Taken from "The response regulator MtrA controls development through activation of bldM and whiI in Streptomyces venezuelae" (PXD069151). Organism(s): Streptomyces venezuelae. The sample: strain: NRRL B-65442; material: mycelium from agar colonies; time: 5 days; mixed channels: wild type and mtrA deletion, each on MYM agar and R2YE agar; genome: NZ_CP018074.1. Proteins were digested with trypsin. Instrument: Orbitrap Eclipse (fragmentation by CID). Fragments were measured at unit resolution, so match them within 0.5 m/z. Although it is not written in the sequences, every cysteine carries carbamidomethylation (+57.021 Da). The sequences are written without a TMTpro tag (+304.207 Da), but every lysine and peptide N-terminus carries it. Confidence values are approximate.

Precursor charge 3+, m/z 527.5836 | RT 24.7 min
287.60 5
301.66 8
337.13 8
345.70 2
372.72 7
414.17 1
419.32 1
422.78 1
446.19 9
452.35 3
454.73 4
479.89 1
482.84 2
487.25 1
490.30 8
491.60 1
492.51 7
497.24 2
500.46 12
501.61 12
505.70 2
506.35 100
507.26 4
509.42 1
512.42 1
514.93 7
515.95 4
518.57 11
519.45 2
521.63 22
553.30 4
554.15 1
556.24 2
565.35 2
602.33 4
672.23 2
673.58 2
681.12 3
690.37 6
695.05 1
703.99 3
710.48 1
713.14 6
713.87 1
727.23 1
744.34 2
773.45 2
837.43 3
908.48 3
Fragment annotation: 301.66 b2^2+, 372.72 b4^2+, 446.19 b5^2+ or y7-NH3^2+, 452.35 y3, 454.73 y7^2+, 490.30 y8^2+, 514.93 b6^2+, 521.63 prec-H2O^3+, 553.30 y4, 554.15 y4 isotope, 602.33 b2, 690.37 y5, 703.99 b9^2+, 837.43 y6, 908.48 y7
Peptide call: CHAAM(+15.99)HTYNR 0.99
Modified residues: oxidation on M5
Monoisotopic mass: 1579.7309 Da
Precursor mass error: -1.2 ppm
Share of listed intensity explained: 31%
Bonds covered: 7 of 9
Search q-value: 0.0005
Protein match: Transcription factor zinc-finger domain-containing protein (DEJ46_32315, A0A5P2AYD8)
Observed mass: 1579.729 Da